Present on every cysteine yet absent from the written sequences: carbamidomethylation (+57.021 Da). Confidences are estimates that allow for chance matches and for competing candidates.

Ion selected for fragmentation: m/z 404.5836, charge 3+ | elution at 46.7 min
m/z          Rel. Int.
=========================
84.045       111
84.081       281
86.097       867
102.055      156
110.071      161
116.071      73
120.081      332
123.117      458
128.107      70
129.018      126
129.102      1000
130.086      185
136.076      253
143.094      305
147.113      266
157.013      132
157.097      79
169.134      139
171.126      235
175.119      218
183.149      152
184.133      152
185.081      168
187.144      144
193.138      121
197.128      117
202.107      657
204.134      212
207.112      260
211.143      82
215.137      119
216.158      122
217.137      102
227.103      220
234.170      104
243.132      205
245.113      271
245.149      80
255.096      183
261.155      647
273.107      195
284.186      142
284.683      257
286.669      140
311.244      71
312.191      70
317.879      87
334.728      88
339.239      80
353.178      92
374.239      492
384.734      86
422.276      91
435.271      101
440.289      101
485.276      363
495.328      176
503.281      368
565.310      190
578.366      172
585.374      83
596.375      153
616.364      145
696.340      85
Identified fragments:
- 147.113: y1 +K
- 204.134: y2 +G
- 261.155: y3 +G
- 374.239: y4 +L
- 503.281: y5 +E
- 616.364: y6 +L
- 157.097: b2 +GV
- 495.328: b5 +KPI
- 596.375: b6 +T
- 130.086: y1-NH3
- 578.366: b6-H2O
- 129.102: a2
- 312.191: internal PIT
- 339.239: internal KPI
- 440.289: internal KPIT
- 84.045: imm E-H2O
- 84.081: imm K-NH3
- 86.097: imm L/I
- 102.055: imm E
Interpretation: GVKPITLELGGK [99%]
Modifications: none; Elemental formula: C55H98N14O16; Precursor mass error: +0.4 ppm; Explained intensity: 42%; Backbone bonds with an ion: 8 of 11; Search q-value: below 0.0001; Order not shown by the fragments: G1-V2, K3-I5

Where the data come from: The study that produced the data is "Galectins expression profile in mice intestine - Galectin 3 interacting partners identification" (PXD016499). Sample source (organism): Mus musculus. Sample details: strain: C57BL/6; material: jejunum enterocytes. The digestion used trypsin. The experiment used HCD for fragmentation.